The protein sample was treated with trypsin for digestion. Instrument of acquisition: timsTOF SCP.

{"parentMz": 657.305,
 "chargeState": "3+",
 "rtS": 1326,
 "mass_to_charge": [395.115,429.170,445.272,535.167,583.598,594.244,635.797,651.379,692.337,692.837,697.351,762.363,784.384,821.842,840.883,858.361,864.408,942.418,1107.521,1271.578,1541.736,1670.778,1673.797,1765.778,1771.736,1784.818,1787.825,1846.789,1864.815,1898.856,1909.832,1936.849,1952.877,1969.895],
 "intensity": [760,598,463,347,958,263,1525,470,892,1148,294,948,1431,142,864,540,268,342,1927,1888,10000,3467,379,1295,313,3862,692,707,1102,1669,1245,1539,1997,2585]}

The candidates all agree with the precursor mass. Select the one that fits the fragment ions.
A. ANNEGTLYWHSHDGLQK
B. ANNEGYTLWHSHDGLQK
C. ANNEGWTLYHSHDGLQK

Best fit: A

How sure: near certain, 99%
Ion assignments:
429.170: b4
445.272: y4
635.797: y10^2
692.337: y11^2
692.837: y11^2+i
697.351: y6
762.363: y13-H2O^2
784.384: y7
1107.521: y9
1541.736: y13
1670.778: y14
1784.818: y15
1898.856: y16
1969.895: prec